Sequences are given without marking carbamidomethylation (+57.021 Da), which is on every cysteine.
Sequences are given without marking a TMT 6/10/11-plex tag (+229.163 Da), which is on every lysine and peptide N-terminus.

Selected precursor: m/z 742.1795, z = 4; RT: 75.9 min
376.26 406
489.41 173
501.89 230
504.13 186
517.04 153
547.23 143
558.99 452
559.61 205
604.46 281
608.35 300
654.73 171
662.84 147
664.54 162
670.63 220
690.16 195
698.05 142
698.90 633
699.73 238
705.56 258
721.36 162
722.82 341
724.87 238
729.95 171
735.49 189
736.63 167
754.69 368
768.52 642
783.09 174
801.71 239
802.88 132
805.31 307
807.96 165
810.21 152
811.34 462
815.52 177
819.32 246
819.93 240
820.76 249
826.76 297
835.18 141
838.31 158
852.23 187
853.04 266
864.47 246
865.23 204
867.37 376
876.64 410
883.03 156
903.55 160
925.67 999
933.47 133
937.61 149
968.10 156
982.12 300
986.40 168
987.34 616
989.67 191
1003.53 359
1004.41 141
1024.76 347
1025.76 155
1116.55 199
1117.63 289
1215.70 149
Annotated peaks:
m/z 376.26: y1 +K
m/z 489.41: y2 +L
m/z 604.46: y3 +D
m/z 989.67: y6 +HTF
m/z 698.90: y10²⁺
m/z 819.32: y12²⁺ +LQ
m/z 925.67: y14²⁺ +VL
m/z 982.12: y15²⁺ +L
m/z 1003.53: b7
m/z 1116.55: b8 +L
m/z 1215.70: b9 +V
m/z 721.36: b11²⁺ +LL
m/z 805.31: b13-H2O²⁺
m/z 1004.41: b7+i
Interpretation: VLLFDDALVLLQGHNVHTFDLK
Match probability: 0.99
Theoretical neutral mass: 2964.6843 Da | Intensity explained: 28% | Bonds covered: 10 of 21

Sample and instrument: Material from Homo sapiens was analysed. Digestion enzyme: trypsin. Tandem mass spectra were obtained on Orbitrap Fusion by means of CID fragmentation. Expect fragment mass errors of up to 0.5 m/z.